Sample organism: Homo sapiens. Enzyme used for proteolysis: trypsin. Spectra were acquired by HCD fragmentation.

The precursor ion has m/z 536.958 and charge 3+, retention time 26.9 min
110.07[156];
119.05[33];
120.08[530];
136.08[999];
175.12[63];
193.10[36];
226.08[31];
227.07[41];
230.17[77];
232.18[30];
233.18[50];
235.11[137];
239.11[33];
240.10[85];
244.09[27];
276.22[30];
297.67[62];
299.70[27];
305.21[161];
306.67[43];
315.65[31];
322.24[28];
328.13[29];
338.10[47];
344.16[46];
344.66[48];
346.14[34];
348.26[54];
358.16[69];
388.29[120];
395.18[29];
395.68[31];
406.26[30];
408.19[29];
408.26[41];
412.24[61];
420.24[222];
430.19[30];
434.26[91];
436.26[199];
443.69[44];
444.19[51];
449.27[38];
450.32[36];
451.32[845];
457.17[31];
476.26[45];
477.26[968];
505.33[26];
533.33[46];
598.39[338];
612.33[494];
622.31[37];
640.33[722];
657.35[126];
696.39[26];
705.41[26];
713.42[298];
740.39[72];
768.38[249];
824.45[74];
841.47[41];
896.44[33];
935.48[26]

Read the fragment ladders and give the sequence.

Neutral precursor mass: 1607.852 Da, from m/z 536.958 at charge 3+.

Stepping through the y ions from the C-terminus, beginning from water plus a proton (19.018):
y1 451.32: +432.30 = K(+304.21)
y2 598.39: +147.07 = F
y3 713.42: +115.03 = a mass that would fit D
y4 841.47: +128.05 = Q
Gap between the last y ion and the whole peptide (MH+): 767.39 = a gap, left open

With a proton (1.007) as the starting point, the b ladder from the N-terminus reads:
b1 420.24: +419.23 = D with the terminal +304.21
b2 477.26: +57.02 = G
b3 640.33: +163.07 = Y
b4 768.38: +128.05 = Q
b5 896.44: +128.06 = Q
What is left from the last b ion to MH+ less water: 694.41 = a gap, left open

From these steps alone: (tmtpro)-DGYQQ[gap 115.03]FK(tmtpro).

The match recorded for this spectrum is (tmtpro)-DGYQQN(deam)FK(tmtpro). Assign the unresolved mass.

- N(deam): calculated 115.027, observed 115.03
The peptide's calculated mass is 1607.844 Da.

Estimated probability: 0.99
Peak assignments:
mz,ion
120.08,imm(F)
136.08,imm(Y)
244.09,int(QN(deam))
299.70,y2²⁺
305.21,whole tag
420.24,b1
449.27,a2
451.32,y1
477.26,b2
598.39,y2
612.33,a3
622.31,b3-H2O
640.33,b3
696.39,y3-NH3
713.42,y3
740.39,a4
768.38,b4
824.45,y4-NH3
841.47,y4
896.44,b5